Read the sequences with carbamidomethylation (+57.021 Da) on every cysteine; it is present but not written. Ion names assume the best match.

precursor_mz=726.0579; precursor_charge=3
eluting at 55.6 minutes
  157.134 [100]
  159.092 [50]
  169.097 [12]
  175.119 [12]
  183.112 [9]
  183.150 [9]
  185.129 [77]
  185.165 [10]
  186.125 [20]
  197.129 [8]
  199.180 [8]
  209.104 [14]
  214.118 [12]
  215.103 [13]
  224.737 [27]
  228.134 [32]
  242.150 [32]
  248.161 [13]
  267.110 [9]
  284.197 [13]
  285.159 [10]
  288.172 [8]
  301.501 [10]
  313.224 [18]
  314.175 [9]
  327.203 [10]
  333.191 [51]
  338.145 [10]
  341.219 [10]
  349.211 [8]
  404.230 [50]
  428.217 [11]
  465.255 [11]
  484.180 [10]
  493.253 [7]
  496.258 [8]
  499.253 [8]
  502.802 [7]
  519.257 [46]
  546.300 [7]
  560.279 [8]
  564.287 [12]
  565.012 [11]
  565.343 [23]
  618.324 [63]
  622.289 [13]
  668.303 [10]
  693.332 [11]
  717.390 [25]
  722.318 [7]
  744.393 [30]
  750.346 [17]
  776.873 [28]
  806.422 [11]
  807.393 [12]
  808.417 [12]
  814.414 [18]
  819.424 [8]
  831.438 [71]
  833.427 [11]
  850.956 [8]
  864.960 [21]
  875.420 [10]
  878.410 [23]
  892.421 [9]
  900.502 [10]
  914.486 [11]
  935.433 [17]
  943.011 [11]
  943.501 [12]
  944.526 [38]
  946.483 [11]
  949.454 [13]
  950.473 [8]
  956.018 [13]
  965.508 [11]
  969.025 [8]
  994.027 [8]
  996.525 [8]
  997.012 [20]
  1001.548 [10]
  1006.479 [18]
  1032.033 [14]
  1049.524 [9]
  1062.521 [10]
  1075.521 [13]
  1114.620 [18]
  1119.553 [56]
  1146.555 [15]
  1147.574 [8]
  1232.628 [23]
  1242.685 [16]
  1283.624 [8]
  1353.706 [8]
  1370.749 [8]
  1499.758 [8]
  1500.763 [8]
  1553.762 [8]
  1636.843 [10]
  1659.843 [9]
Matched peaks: 157.13 (a2) | 159.09 (imm(W)) | 185.13 (b2) | 186.13 (int(NV-CO)) | 209.10 (int(AH)) | 214.12 (int(NV)) | 215.10 (int(VD)) | 228.13 (int(VQ)) | 242.15 (b3) | 267.11 (int(HE)) | 284.20 (int(GLI)) | 313.22 (a4) | 327.20 (int(INV)) | 333.19 (y2) | 338.15 (int(AHE)) | 341.22 (b4) | 404.23 (y3) | 428.22 (int(NVVD)) | 496.26 (b10 2+) | 519.26 (y4) | 560.28 (b12 2+) | 618.32 (y5) | 717.39 (y6) | 806.42 (b8) | 814.41 (y7-NH3) | 831.44 (y7) | 944.53 (y8) | 996.53 (y19 2+) | 1032.03 (y20 2+) | 1062.52 (b11) | 1114.62 (y10) | 1119.55 (b12) | 1232.63 (b13) | 1242.69 (y12) | 1353.71 (y13-NH3) | 1370.75 (y13) | 1499.76 (y14) | 1500.76 (y14 iso1) | 1636.84 (y15)
Rank 1: IAGVQAHEQGAGLINVVDAWK (0.99)
Chemical formula: C97H154N28O29; Theoretical neutral mass: 2175.1437 Da; Precursor error: +3.8 ppm; Bond coverage: 18 of 20; Measured neutral mass: 2175.152 Da

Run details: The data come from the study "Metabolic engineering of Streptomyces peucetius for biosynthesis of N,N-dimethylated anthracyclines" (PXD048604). The biological source of the sample is Streptomyces peucetius subsp. caesius. The enzyme used for digestion was trypsin. The mass spectrometer used was Q Exactive HF, with HCD as the fragmentation method.